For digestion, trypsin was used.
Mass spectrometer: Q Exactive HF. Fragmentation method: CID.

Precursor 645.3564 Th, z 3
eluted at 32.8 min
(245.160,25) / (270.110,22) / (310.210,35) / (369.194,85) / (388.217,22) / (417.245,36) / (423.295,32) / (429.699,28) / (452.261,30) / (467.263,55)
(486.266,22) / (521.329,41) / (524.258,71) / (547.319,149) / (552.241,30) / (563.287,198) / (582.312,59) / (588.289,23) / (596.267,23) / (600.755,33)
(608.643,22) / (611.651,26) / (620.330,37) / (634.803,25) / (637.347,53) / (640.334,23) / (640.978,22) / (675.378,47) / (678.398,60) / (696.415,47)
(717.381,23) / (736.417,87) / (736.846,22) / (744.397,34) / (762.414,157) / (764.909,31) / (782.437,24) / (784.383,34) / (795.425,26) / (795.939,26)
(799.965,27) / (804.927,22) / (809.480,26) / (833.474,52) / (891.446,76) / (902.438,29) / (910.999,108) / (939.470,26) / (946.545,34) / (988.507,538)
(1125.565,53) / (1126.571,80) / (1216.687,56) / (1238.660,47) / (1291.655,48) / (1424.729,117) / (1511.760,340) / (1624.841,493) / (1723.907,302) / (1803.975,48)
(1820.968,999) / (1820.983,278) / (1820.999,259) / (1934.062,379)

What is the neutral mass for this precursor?
(m/z − 1.00728) × 3 = 1933.047 Da.

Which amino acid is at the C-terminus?
Arginine, symbol R.

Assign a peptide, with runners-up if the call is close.
1. IPVLSWIHPESQATVTR | confident, 99%

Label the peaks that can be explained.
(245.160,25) none / (270.110,22) none / (310.210,35) b3 / (369.194,85) none / (388.217,22) none / (417.245,36) none / (423.295,32) b4 / (429.699,28) none / (452.261,30) none / (467.263,55) none
(486.266,22) none / (521.329,41) none / (524.258,71) SWIH internal / (547.319,149) y5 / (552.241,30) none / (563.287,198) y10(2+) / (582.312,59) none / (588.289,23) none / (596.267,23) none / (600.755,33) none
(608.643,22) none / (611.651,26) none / (620.330,37) none / (634.803,25) none / (637.347,53) none / (640.334,23) none / (640.978,22) none / (675.378,47) y6 / (678.398,60) b6-H2O / (696.415,47) b6
(717.381,23) none / (736.417,87) none / (736.846,22) none / (744.397,34) y7-H2O / (762.414,157) y7 / (764.909,31) none / (782.437,24) none / (784.383,34) none / (795.425,26) none / (795.939,26) none
(799.965,27) none / (804.927,22) none / (809.480,26) b7 / (833.474,52) none / (891.446,76) y8 / (902.438,29) none / (910.999,108) y16(2+) / (939.470,26) none / (946.545,34) b8 / (988.507,538) y9
(1125.565,53) y10 / (1126.571,80) none / (1216.687,56) none / (1238.660,47) y11 / (1291.655,48) none / (1424.729,117) y12 / (1511.760,340) y13 / (1624.841,493) y14 / (1723.907,302) y15 / (1803.975,48) none
(1820.968,999) y16 / (1820.983,278) none / (1820.999,259) none / (1934.062,379) precursor

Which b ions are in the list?
b3, b4, b6, b7 and b8.

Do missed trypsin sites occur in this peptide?
Missed sites: 0.

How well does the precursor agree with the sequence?
Compared with the calculated m/z (645.3547), the error amounts to +2.7 ppm.